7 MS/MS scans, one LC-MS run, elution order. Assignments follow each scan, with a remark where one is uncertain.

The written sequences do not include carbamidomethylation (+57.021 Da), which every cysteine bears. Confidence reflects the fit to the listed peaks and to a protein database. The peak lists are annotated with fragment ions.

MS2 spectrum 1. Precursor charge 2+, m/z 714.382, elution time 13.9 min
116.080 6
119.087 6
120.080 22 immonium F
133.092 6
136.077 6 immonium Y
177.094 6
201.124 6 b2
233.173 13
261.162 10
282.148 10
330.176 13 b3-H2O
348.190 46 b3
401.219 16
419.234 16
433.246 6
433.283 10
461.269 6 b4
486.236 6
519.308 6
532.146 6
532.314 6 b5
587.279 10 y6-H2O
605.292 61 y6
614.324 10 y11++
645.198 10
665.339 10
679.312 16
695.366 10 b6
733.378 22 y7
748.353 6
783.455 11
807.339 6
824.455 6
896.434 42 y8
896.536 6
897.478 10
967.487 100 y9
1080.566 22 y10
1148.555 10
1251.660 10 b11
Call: ISFIAYKPPSFTG
Match probability: 99%

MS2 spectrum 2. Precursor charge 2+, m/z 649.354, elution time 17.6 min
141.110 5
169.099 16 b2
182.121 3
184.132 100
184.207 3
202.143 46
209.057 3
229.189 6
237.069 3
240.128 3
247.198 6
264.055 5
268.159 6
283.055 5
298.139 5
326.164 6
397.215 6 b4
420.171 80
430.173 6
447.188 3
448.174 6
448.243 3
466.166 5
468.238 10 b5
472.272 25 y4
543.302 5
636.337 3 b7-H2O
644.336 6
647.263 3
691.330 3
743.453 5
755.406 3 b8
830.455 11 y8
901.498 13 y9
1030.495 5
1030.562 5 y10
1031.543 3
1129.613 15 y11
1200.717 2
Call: PAVEASVTAPVEK
Match probability: 99%

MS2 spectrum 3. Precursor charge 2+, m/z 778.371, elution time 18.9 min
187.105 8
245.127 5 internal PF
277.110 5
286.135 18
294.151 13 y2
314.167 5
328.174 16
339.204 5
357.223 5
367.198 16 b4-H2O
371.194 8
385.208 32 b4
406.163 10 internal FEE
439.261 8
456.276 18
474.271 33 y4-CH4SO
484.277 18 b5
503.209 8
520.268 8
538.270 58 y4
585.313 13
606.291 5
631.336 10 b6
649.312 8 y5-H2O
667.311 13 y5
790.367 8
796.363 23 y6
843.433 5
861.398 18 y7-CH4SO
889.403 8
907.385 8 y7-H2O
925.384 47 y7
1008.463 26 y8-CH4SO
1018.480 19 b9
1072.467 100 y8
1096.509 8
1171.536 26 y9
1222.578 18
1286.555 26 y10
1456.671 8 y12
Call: VGLDVFEEEPFM[+15.9949]K
Match probability: 99%

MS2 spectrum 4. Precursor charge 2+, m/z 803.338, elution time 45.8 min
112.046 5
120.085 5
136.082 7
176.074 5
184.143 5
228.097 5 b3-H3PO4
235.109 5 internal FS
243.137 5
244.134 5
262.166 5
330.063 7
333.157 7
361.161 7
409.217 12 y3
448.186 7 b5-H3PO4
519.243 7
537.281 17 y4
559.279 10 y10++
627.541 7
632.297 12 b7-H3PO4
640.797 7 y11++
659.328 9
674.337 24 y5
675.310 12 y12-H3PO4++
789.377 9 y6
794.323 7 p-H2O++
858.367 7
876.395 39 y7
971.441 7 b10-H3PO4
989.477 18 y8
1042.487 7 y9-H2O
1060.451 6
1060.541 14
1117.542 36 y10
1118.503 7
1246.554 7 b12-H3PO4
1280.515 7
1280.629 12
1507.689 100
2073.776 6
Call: SAS[+79.9663]YGALSDHQFSR
Match probability: 80%
Alternatives: S[+79.9663]ASYGALSDHQFSR [15%]
The doubt is over which residue is modified.

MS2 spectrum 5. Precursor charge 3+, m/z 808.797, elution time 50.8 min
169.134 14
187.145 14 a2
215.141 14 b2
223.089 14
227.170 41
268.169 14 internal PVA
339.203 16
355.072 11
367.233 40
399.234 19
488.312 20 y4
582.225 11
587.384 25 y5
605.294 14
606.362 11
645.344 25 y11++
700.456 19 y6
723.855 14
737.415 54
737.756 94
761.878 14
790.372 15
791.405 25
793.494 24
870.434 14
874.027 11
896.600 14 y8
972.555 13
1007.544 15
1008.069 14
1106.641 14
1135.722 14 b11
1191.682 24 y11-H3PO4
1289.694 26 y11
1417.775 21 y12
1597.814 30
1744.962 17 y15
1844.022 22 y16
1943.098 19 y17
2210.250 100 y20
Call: TLPVAVVEVVKPES[+79.9663]PVLVIVEK
Match probability: 90%

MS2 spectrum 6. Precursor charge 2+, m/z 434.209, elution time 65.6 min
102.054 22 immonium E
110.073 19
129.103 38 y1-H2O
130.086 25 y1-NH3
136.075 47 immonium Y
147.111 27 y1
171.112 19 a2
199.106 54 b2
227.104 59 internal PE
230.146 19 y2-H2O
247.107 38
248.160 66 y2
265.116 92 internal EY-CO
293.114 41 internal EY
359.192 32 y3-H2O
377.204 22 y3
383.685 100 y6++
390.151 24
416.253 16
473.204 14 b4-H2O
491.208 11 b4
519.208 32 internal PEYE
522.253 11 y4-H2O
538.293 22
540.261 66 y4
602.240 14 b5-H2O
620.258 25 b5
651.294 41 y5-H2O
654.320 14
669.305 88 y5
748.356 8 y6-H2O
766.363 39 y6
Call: TPEYETK
Match probability: 99%

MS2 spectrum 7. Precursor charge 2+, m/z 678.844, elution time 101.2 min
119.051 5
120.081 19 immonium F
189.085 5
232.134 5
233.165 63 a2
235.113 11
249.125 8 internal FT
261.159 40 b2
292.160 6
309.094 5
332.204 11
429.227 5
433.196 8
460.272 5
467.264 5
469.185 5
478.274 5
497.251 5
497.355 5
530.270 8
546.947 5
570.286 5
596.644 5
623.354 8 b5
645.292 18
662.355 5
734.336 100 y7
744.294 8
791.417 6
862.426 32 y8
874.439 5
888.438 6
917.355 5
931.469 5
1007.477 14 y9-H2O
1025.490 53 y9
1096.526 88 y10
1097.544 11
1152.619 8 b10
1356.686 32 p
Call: FIAYKPPSFTDA
Match probability: 85%

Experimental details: Species sampled: Arabidopsis thaliana. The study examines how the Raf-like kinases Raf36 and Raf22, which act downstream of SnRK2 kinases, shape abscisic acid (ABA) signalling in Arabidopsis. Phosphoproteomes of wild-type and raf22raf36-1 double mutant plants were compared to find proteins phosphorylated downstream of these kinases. The protease here was trypsin. Data acquired on TripleTOF 5600.